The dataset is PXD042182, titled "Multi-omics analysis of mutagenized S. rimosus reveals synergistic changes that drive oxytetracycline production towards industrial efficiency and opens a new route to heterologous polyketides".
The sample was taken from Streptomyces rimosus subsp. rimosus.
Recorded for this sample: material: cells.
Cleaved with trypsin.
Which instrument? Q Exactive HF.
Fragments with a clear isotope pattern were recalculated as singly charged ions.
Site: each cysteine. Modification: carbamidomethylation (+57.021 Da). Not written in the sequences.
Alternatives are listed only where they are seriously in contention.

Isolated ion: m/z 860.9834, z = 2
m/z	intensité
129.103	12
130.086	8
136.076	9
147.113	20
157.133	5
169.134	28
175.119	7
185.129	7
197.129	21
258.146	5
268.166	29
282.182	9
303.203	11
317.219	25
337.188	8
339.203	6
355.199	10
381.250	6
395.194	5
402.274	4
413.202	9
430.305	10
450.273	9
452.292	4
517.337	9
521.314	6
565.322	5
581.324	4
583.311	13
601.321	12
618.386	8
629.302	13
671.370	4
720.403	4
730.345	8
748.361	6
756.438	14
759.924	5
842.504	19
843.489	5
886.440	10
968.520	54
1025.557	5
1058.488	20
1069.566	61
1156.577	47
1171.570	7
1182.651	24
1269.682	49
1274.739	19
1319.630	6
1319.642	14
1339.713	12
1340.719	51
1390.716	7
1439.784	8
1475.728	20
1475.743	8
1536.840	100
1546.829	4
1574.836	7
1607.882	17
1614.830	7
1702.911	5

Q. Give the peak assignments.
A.
* 129.103 = y1-H2O
* 130.086 = y1-NH3
* 147.113 = y1
* 157.133 = a2
* 169.134 = int. PV-CO
* 185.129 = b2
* 197.129 = int. PV
* 258.146 = y2-H2O
* 268.166 = int. APV
* 282.182 = b3
* 339.203 = int. APVA
* 355.199 = int. PVAS
* 381.250 = b4
* 452.292 = b5
* 521.314 = b6-H2O
* 583.311 = y5-NH3
* 720.403 = y13^2+
* 756.438 = y6
* 759.924 = y14-H2O^2+
* 968.520 = y8
* 1069.566 = y9
* 1182.651 = y10
* 1269.682 = y11
* 1340.719 = y12
* 1439.784 = y13
* 1536.840 = y14
* 1607.882 = y15

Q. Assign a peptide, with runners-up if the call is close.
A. IAPVASITPDRPNLEK, 0.99

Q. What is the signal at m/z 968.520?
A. The peak at m/z 968.520 is y8: the last 8 residues (PDRPNLEK), charge 1+.

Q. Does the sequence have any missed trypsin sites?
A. None were missed.

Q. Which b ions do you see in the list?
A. b2, b3, b4 and b5.